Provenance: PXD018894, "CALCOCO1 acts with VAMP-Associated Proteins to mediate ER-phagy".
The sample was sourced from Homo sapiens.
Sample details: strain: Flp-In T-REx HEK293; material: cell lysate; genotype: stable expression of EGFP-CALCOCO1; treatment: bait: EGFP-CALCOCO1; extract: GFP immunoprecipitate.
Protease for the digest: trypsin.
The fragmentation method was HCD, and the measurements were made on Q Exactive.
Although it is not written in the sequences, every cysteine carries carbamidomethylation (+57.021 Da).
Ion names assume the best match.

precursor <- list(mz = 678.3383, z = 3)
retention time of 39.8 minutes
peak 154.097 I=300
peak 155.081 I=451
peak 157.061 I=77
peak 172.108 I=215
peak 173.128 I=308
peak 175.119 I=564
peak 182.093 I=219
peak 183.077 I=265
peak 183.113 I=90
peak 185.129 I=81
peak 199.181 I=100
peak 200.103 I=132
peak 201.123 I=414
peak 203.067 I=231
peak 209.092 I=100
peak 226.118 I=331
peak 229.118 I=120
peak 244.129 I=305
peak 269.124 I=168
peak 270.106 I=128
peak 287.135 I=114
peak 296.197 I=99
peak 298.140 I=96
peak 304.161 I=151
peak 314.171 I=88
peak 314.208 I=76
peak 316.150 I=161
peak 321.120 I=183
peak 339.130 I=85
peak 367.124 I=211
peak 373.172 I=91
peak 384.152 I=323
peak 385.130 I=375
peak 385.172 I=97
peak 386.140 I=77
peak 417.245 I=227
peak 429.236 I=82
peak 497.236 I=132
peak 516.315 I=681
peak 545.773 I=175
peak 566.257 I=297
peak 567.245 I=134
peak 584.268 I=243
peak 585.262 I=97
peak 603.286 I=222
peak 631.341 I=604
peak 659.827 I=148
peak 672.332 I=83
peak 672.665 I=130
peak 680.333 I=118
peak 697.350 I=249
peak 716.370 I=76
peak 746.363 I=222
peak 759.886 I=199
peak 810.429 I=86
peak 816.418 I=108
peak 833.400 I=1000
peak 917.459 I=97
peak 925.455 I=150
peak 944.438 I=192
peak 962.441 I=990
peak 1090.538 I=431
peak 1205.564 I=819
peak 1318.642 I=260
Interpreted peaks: 175.119 y1; 304.161 y2; 417.245 y3; 516.315 y4; 631.341 y5; 746.363 y6; 833.400 y7; 962.441 y8; 1090.538 y9; 545.773 y9(2+); 1205.564 y10; 603.286 y10(2+); 1318.642 y11; 659.827 y11(2+); 716.370 y12(2+); 759.886 y13(2+); 917.459 y16(2+); 200.103 b2; 287.135 b3; 944.438 y8-H2O; 182.093 b2-H2O; 183.077 b2-NH3; 269.124 b3-H2O; 270.106 b3-NH3; 384.152 b4-H2O; 497.236 b5-H2O; 584.268 b6-H2O; 697.350 b7-H2O; 810.429 b8-H2O; 925.455 b9-H2O; 172.108 a2; 672.332 p-H2O(3+); 672.665 p-NH3(3+); 173.128 int(LS-CO); 183.113 int(LS-H2O); 201.123 int(LS); 203.067 int(SD); 229.118 int(DL); 244.129 int(DK); 296.197 int(LSL-H2O); 298.140 int(SDL-H2O); 314.208 int(LSL); 316.150 int(SDL); 373.172 int(DKE); 429.236 int(DLSL)
Best match: QASDLSLIDKESDDVLER [confident]
Modified residues: none | Mass error: -1.5 ppm | Share of listed intensity explained: 78% | Bond coverage: 15 of 17 | From protein: Transcription initiation factor TFIID subunit 5 (TAF5, Q15542) | Neutral mass: 2031.993 Da